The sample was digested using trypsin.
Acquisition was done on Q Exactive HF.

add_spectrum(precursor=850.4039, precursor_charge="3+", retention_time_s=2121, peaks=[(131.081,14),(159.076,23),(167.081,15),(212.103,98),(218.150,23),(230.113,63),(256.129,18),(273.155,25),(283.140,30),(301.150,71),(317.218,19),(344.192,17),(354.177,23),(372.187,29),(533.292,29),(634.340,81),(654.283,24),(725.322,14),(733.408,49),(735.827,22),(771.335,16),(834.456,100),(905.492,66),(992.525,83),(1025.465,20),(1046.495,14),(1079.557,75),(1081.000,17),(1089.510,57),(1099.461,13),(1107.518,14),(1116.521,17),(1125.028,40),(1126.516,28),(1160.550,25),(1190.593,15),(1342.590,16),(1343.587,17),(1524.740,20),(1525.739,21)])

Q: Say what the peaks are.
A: 131.081 a2 | 159.076 b2 | 212.103 b3-H2O | 218.150 y2 | 230.113 b3 | 273.155 a4 | 283.140 b4-H2O | 301.150 b4 | 317.218 y3 | 344.192 a5 | 354.177 b5-H2O | 372.187 b5 | 533.292 y5 | 634.340 y6 | 733.408 y7 | 735.827 b15²⁺ | 834.456 y8 | 905.492 y9 | 992.525 y10 | 1025.465 b11 | 1079.557 y11 | 1081.000 y21-NH3²⁺ | 1089.510 y21²⁺ | 1116.521 y22-NH3²⁺ | 1125.028 y22²⁺ | 1126.516 b12 | 1160.550 y23²⁺ | 1190.593 y12-NH3 | 1342.590 b14 | 1343.587 b14 iso1 | 1524.740 y15 | 1525.739 y15 iso1

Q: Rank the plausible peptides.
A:
- ASAAASQDSHVTTDQSSATVTSEVAK: 99%

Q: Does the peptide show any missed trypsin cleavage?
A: Count: 0.

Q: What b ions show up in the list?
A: b2, b3, b4, b5, b11, b12, b14 and b15.

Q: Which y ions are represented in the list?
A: y2, y3, y5, y6, y7, y8, y9, y10, y11, y15, y21, y22 and y23.